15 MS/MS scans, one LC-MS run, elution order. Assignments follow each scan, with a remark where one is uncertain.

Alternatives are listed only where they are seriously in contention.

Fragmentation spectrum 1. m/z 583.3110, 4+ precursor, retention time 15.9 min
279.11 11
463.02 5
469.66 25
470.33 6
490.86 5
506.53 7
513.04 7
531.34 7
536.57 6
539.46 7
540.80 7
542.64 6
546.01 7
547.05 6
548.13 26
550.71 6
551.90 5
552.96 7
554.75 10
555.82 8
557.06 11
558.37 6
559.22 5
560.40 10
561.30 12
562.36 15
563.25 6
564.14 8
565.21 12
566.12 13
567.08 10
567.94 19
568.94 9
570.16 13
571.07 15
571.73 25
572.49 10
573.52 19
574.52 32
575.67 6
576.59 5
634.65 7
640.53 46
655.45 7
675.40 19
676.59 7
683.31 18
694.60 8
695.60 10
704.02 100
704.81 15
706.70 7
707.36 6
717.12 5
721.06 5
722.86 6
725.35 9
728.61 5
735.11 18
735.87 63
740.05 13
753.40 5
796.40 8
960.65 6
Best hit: LGIKPESAQPH(+57.02)RPTTNPNTSK (0.60); else (+57.02)-LGIKPESAQPHRPTTNPNTSK (0.05)
Positional isomers that this scan does not fully resolve.
Assignments for the first candidate:
y12^3+ 469.66
y10^2+ 558.37
y15^3+ 565.21
y17^3+ 640.53
y11^2+ 655.45
y18^3+ 683.31
y12^2+ 704.02
b7-H2O 707.36
b7 725.35
b13^2+ 735.11
y20^3+ 740.05
b8 796.40

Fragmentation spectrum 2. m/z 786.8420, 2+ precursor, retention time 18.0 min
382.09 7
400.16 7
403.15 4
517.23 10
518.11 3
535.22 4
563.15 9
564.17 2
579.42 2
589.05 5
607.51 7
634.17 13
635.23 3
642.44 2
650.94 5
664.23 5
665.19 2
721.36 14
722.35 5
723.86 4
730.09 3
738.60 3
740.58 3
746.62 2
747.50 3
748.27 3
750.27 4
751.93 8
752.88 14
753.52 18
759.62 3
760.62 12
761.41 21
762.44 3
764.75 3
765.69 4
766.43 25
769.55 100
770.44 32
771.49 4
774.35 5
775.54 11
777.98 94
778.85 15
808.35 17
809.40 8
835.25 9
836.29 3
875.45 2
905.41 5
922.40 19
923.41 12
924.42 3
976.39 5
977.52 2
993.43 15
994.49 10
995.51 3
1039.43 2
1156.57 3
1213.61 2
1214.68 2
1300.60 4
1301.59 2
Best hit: (+57.02)-QSSGYANSGFNNNR (0.65)
Assignments:
b4-NH3 400.16
y3 403.15
y4 517.23
y4 M+1 518.11
b5-NH3 563.15
b5-NH3 M+1 564.17
b6-NH3 634.17
b6-NH3 M+1 635.23
y12^2+ 650.94
y5 664.23
y5 M+1 665.19
y6 721.36
y6 M+1 722.35
b7-NH3 748.27
parent-H2O^2+ 777.98
y7 808.35
y7 M+1 809.40
b8-NH3 835.25
b8-NH3 M+1 836.29
y8-NH3 905.41
y8 922.40
y8 M+1 923.41
y9-NH3 976.39
y9-NH3 M+1 977.52
y9 993.43
y9 M+1 994.49
b10-NH3 1039.43
y10 1156.57
y11 1213.61
y12 1300.60
y12 M+1 1301.59

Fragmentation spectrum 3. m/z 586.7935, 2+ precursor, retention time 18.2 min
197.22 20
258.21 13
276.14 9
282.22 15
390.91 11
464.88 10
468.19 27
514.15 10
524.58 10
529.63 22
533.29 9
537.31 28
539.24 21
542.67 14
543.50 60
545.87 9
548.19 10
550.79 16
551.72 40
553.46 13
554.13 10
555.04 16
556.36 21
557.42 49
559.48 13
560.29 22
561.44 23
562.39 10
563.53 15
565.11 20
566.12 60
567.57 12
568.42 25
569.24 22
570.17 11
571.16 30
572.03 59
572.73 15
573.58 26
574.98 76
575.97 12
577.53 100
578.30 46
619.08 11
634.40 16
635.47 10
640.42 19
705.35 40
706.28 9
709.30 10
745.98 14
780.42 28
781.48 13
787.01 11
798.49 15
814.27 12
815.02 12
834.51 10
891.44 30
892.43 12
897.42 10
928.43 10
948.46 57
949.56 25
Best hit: unknown

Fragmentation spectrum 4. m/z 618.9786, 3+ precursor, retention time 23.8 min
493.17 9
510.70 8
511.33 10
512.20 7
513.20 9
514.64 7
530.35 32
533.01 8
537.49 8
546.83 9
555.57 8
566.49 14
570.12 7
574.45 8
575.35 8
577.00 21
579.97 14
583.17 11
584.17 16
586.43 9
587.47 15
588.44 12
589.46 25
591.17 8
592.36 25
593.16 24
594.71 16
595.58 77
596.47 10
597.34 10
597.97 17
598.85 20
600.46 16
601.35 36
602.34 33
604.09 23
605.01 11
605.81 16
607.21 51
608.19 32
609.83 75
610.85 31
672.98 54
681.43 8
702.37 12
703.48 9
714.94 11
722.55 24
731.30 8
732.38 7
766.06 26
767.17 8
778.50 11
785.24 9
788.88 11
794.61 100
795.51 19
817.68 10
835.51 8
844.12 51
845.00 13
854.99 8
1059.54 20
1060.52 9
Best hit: APVGSVVSVPSH(+57.02)SSASSDK (0.65)
Assignments:
y16^3+ or y10^2+ 530.35
y6 594.71
y13^2+ 672.98
y7 681.43
y16^2+ 794.61
y17^2+ 844.12

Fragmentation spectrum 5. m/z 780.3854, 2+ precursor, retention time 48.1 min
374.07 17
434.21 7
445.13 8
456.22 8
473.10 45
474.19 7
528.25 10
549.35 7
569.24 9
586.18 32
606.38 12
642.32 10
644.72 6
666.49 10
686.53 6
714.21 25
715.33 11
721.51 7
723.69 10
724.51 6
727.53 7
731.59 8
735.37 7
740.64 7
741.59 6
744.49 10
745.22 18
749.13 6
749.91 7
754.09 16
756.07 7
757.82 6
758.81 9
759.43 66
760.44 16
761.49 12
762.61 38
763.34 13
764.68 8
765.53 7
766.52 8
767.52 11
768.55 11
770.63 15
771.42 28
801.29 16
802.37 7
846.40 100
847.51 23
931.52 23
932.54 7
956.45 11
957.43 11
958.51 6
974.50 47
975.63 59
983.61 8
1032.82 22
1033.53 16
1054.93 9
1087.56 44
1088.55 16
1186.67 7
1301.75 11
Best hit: (+57.02)-NSDVLQSPLDSTAR (0.65)
Assignments:
b3 374.07
y4 434.21
a4 445.13
b4-NH3 456.22
b4 473.10
b4 M+1 474.19
y5 549.35
b5-NH3 569.24
b5 586.18
b6 714.21
b6 M+1 715.33
y7 759.43
y7 M+1 760.44
parent-H2O^2+ 771.42
b7 801.29
b7 M+1 802.37
y8 846.40
y8 M+1 847.51
y9-H2O 956.45
y9-NH3 957.43
y9-NH3 M+1 958.51
y9 974.50
y10 1087.56
y10 M+1 1088.55
y11 1186.67
y12 1301.75

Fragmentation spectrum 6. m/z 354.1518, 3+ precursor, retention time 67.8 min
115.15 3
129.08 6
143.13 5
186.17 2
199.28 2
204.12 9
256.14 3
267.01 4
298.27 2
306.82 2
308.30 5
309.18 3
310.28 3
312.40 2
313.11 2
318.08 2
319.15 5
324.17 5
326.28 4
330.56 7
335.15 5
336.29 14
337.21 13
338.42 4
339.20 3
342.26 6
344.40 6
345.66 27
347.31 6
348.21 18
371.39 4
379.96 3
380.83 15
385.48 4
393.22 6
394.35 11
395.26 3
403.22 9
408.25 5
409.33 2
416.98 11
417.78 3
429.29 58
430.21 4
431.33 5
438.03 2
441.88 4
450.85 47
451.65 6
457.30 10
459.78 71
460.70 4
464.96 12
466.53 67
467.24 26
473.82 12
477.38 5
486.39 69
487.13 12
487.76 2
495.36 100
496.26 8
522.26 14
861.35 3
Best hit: none found

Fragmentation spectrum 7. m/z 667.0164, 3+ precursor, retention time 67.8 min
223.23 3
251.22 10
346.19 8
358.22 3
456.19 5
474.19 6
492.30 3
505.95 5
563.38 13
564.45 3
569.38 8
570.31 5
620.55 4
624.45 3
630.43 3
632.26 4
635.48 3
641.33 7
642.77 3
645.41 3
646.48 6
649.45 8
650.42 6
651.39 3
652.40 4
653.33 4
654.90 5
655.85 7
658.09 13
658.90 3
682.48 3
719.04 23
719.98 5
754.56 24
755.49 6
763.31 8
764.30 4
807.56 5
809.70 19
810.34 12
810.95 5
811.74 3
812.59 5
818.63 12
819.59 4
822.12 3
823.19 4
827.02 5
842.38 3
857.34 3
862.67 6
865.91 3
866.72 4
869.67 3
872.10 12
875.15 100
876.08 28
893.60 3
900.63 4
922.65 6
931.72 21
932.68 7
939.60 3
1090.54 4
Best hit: no confident match

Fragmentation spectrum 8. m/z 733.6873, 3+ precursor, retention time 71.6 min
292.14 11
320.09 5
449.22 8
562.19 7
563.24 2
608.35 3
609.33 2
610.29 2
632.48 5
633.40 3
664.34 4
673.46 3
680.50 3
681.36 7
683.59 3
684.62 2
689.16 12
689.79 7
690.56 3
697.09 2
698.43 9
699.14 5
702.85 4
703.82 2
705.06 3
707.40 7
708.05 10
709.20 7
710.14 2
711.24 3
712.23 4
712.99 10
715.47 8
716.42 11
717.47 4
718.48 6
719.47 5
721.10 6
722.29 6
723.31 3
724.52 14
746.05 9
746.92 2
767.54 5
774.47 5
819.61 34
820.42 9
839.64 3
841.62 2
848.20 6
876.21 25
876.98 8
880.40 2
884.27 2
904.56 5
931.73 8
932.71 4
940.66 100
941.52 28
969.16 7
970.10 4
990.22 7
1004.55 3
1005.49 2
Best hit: unassigned

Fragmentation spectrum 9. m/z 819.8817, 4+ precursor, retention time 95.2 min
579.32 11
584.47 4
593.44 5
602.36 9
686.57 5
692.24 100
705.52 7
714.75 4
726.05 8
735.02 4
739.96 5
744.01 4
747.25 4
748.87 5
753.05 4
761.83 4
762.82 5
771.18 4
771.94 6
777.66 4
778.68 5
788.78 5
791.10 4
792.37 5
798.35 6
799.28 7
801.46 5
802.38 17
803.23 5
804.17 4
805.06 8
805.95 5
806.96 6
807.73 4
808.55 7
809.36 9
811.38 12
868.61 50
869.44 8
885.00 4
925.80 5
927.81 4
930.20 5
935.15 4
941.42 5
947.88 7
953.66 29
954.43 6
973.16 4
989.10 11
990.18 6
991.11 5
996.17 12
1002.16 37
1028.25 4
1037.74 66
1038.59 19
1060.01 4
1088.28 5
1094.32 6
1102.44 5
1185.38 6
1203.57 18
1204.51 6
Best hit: no peptide assigned

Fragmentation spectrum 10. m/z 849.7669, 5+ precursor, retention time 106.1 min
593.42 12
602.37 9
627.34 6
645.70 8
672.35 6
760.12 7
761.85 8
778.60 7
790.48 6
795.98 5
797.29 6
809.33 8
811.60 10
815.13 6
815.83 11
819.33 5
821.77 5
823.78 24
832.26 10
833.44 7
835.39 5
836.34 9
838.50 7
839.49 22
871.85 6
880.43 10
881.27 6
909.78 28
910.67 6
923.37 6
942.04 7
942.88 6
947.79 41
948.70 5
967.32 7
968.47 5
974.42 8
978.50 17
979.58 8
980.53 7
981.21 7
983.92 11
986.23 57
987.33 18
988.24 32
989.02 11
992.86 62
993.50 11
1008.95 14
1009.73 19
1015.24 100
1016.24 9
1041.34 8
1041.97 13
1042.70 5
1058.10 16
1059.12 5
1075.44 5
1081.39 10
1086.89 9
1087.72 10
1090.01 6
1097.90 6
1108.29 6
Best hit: DYGPRPDADSESDNSDNNTIFVQGLGEGVSTDQVGEFFK plus a calcium ion in place of two protons (+37.947 Da), site not determined (0.40)
Assignments:
b11^2+ 602.37
y5 627.34
y7-H2O 836.34
y19^2+ 1041.97

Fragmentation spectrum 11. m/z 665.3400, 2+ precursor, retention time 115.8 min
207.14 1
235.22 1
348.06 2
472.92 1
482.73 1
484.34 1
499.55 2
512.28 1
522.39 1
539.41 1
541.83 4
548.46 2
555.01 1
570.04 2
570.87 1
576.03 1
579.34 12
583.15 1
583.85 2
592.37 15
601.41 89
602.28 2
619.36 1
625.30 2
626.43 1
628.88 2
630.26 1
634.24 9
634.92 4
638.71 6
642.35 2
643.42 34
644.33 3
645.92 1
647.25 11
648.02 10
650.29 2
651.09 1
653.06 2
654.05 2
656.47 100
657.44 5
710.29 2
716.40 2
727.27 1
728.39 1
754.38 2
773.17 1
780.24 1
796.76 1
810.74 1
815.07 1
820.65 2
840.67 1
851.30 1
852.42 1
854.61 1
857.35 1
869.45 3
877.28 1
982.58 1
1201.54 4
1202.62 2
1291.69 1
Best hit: SFLLDLLNATGK with a calcium ion in place of two protons (+37.947 Da) (unlocalised) (0.60)
Assignments:
y10^2+ 548.46
parent-H2O^2+ 656.47
b6-NH3 710.29
y7 716.40
y8 869.45

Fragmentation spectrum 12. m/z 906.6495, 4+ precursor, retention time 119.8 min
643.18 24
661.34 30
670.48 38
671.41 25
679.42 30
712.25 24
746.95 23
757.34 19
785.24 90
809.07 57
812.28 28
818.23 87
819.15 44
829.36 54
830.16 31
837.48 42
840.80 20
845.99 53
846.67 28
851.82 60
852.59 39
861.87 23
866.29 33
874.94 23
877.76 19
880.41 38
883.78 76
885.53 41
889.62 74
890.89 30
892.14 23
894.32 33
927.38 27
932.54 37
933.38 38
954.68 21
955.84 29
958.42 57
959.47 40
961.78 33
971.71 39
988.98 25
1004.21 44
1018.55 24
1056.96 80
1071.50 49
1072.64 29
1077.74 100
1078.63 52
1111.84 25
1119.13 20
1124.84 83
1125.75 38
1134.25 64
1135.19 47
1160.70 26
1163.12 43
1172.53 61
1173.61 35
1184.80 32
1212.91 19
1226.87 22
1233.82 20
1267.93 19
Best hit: HDSEQDNSDNNTIFVQGLGENVTIESVADYFK + a potassium ion in place of a proton (+37.956 Da) (site open) (0.40)
Assignments:
y5 643.18
b12^2+ 679.42
b6 712.25
y7-NH3 812.28
y7 829.36
y15^2+ 861.87
y16^2+ 890.89
y17^2+ 954.68
y8 958.42
y8 M+1 959.47
y18^2+ 1004.21
y9 1071.50
y9 M+1 1072.64
y19^2+ 1077.74
y20^2+ 1134.25
y10 1172.53
y10 M+1 1173.61
y21^2+ 1184.80
b22^2+ 1226.87

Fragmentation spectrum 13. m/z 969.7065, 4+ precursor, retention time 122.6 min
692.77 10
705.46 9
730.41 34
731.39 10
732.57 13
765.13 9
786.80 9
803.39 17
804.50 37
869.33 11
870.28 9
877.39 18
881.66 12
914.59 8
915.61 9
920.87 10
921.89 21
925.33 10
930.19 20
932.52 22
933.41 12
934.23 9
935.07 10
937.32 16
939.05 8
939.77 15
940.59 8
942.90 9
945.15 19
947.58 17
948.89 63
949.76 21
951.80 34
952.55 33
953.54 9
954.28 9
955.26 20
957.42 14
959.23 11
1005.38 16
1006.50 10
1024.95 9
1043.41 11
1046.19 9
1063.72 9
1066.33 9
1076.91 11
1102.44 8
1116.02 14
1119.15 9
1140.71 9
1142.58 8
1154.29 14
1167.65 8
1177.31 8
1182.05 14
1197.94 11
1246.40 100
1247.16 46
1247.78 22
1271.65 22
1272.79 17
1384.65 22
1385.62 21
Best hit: VTEDENDEPIEIPSEDDGTVLLSTVTAQFPGAC(+57.02)GLR selected as M+1 (0.50); else VTEDENDEPIEIPSEDDGTVLLSTVTAQ(+0.98)FPGAC(+57.02)GLR (0.20)
The extra dalton could be deamidation or an isotope peak.
Assignments for the first candidate:
y7 730.41
y7 M+1 731.39
b7 803.39
y8 877.39
b8 932.52
b8 M+1 933.41
y9 1005.38
y9 M+1 1006.50
b19^2+ 1043.41
b10 1142.58
y22^2+ 1154.29
y23^2+ 1197.94
y24^2+ 1246.40
b11 1271.65
b11 M+1 1272.79
b12 1384.65
b12 M+1 1385.62

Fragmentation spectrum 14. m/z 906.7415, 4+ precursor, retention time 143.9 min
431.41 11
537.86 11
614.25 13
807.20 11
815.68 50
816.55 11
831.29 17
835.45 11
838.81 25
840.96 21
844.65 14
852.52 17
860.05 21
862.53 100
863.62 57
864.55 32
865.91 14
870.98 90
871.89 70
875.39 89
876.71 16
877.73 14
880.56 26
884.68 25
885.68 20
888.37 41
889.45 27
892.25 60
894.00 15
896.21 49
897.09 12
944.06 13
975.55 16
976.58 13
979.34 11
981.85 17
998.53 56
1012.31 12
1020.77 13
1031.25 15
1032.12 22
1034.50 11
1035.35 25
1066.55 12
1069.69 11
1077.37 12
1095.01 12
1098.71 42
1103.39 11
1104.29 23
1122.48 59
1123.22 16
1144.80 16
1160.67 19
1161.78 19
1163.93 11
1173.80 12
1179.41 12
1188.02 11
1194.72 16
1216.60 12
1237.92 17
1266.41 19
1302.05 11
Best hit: C(+57.02)VASNVYGVAQSVVNLIVHGPPTVSVLPEGPVHVK selected as M+1 (0.90)
Chemical formula: C163H264N44O47S
Theoretical neutral mass: 3621.9341 Da
Residues the ladder does not order: C1-A3, S4-V6, G8-V9, S12-V13, N15-L16, P21-V24, P28-K35
Assignments:
y10^2+ 537.86
b6-NH3 614.25
y16^2+ 807.20
y8 862.53
y8 M+1 863.62
y17^2+ 875.39
b17^2+ 888.37
y26^3+ 892.25
y28^3+ 944.06
y9 975.55
y19^2+ 981.85
y29^3+ 998.53
b20^2+ 1034.50
y21^2+ 1095.01
y32^3+ 1098.71
y22^2+ 1144.80
y11 1161.78
y24^2+ 1237.92
y25^2+ 1302.05

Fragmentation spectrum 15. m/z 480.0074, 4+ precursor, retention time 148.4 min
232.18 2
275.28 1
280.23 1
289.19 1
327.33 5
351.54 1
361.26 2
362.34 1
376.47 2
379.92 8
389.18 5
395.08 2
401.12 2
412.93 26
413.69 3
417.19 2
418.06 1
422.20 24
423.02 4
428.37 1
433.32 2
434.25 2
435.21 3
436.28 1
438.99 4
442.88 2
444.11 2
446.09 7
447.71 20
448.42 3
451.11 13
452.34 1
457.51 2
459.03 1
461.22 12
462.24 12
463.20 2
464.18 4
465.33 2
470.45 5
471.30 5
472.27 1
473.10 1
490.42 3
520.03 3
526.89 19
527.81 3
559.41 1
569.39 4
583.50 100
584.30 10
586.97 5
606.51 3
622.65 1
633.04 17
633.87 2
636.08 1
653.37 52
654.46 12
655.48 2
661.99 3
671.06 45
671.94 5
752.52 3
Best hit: unassigned

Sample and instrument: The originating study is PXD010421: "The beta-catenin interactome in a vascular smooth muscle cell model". The biological source of the sample is Rattus norvegicus. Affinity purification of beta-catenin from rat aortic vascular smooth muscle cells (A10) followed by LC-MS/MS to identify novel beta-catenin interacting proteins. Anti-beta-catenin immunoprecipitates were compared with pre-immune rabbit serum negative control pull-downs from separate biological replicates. The peptides come from proteins digested with trypsin. Fragmentation: CID; instrument: LTQ Orbitrap Elite. Fragment tolerance: 0.5 m/z.